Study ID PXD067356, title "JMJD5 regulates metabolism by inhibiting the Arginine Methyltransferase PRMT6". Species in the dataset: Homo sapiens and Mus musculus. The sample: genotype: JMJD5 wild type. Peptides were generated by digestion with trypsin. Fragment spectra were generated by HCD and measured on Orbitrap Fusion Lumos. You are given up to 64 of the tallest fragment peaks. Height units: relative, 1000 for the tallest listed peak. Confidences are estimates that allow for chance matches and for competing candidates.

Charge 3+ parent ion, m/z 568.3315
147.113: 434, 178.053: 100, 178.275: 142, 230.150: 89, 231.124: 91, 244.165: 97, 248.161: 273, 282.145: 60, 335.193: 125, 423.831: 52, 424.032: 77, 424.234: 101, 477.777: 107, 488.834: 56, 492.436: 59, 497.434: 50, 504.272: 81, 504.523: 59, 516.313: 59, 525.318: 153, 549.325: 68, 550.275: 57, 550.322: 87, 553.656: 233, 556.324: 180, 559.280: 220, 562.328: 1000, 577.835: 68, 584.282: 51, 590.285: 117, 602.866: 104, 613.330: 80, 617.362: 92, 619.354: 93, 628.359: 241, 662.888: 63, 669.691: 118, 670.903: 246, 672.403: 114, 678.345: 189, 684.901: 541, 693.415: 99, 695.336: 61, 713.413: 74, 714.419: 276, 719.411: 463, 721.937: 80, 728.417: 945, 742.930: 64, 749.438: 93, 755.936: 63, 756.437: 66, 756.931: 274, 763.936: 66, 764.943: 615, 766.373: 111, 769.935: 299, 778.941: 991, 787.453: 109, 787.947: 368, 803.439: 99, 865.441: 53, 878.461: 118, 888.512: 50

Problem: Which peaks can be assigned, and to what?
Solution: 147.11 y1 +K, 248.16 y2 +T, 335.19 y3 +S, 549.33 y5 +TL, 749.44 y7 +TV, 602.87 y11²⁺, 525.32 y14³⁺ +NVR, 477.78 b8²⁺, 577.84 b10²⁺ +TV, 628.36 b11²⁺ +T, 684.90 b12²⁺ +L, 728.42 b13²⁺ +S, 778.94 b14²⁺ +T, 230.15 y2-H2O, 888.51 y8-NH3, 672.40 y12-NH3²⁺, 721.94 y13-NH3²⁺, 619.35 b11-H2O²⁺, 719.41 b13-H2O²⁺, 769.94 b14-H2O²⁺, 562.33 parent-H2O³⁺

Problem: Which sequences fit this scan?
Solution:
1. ENVRTVVRTVTLSTK, 0.99